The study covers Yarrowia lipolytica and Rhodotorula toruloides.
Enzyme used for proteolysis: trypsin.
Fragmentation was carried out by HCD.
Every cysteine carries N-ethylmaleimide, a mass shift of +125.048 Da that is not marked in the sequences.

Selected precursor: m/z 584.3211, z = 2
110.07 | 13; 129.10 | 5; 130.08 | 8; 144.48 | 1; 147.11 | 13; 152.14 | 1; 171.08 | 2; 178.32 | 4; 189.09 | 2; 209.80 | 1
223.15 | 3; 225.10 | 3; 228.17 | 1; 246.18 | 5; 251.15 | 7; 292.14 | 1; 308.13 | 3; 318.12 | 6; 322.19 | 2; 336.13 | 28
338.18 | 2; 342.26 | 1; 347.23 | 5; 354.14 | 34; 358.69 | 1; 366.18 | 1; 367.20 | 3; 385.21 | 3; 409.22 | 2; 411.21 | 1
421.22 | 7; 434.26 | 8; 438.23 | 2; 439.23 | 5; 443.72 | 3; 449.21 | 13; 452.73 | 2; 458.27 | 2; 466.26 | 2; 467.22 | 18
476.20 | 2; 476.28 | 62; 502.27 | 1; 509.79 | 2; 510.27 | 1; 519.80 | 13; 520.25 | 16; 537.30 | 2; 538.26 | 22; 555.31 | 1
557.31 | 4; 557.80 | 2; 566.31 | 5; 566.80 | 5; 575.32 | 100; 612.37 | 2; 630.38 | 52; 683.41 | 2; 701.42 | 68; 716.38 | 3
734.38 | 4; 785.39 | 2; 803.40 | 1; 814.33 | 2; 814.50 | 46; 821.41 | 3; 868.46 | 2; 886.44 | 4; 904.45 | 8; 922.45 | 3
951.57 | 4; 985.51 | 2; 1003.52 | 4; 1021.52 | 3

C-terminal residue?
Lysine, i.e. K.

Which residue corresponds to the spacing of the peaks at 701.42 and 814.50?
The separation is 113.08, consistent with leucine or isoleucine (L/I) at residue mass 113.08.

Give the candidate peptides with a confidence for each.
ESHLAPVSTVK
How sure: 99%

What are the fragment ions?
parent-H2O^2 (575.32), y7 (701.42), y9^2 (476.28), y6 (630.38), y8 (814.50), b3 (354.14), b3-H2O (336.13), b5 (538.26), b4 (467.22), b5-H2O (520.25), b4-H2O (449.21), y1 (147.11), y10^2 (519.80), imm(H) (110.07), y1-NH3 (130.08), b9-H2O (904.45), y4 (434.26), internal HL (251.15), y2 (246.18), y1-H2O (129.10), a4 (439.23), y3 (347.23), b10-H2O (1003.52), b7 (734.38), y9 (951.57), b9 (922.45), internal SH (225.10), internal PVST (385.21), internal HL-CO (223.15), b8 (821.41), b10 (1021.52), internal HLA (322.19), internal SHLA (409.22), a2 (189.09), internal SHL (338.18), b9-H2O^2 (452.73), y6-H2O (612.37), b8^2 (411.21), a5 (510.27), b8-H2O (803.40), b7-H2O^2 (358.69)

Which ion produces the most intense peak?
m/z 575.32 is parent-H2O^2: the whole peptide after loss of water.